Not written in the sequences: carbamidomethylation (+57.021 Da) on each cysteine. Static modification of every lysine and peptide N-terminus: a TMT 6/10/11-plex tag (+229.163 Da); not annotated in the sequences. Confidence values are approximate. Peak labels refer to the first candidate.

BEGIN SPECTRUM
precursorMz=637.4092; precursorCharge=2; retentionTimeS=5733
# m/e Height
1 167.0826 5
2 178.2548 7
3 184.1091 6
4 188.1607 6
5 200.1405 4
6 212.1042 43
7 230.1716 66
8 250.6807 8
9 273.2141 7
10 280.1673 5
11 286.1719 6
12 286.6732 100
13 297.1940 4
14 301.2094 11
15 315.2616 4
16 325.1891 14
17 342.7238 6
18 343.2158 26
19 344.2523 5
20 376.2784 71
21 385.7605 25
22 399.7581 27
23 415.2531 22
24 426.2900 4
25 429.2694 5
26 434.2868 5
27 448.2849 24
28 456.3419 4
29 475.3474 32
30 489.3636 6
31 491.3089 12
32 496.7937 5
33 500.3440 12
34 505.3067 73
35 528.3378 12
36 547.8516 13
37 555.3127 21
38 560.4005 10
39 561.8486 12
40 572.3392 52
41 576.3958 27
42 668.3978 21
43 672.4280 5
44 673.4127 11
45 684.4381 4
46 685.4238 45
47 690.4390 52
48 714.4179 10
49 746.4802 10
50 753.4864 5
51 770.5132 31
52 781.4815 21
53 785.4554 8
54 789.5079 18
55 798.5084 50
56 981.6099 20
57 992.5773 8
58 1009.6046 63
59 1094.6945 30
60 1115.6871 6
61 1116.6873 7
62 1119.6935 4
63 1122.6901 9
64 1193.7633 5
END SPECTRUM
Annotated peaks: 376.28: y1, 489.36: y2, 560.40: y3, 746.48: y4, 301.21: b1, 415.25: b2, 528.34: b3, 714.42: b4, 785.46: b5, 273.21: a1, 500.34: a3, 230.17: tag ion
Proposed peptide: ANIWALK
Reliability: 90%
Mods: only the fixed ones | Molecular formula: C55[13C]8H102N12[15N]2O13 | Theoretical neutral mass: 1272.7960 Da | Precursor error: +6.2 ppm | Intensity explained: 20% | Cleavages seen: 6 of 6 | Protein: Probable 6-oxopurine nucleoside phosphorylase (Dhaf_3766, B8FRM2) | Position in protein: 62-68 | Protein's organism: Desulfitobacterium hafniense | Measured neutral mass: 1272.804 Da
Probably mixed in: RADLIPNLVNTVK (3+), giving 475.35: y2, 572.34: b3, 576.40: y3, 685.42: b4, 690.44: y4, 789.51: y5, 798.51: b5, 1009.60: b7, 1122.69: b8

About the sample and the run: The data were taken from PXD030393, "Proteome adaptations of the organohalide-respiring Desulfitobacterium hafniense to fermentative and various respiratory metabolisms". Sample source (organism): Desulfitobacterium hafniense DCB-2. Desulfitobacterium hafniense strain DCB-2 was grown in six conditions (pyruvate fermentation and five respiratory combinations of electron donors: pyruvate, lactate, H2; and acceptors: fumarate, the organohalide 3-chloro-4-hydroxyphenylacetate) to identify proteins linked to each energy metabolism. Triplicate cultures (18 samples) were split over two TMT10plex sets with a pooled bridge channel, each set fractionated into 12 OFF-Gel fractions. The sample: strain: DCB-2; material: cells; extract: OFF-Gel peptide fraction; fraction: 12. Protein cleavage by trypsin. Acquisition details: instrument Orbitrap Fusion Lumos, fragmentation HCD.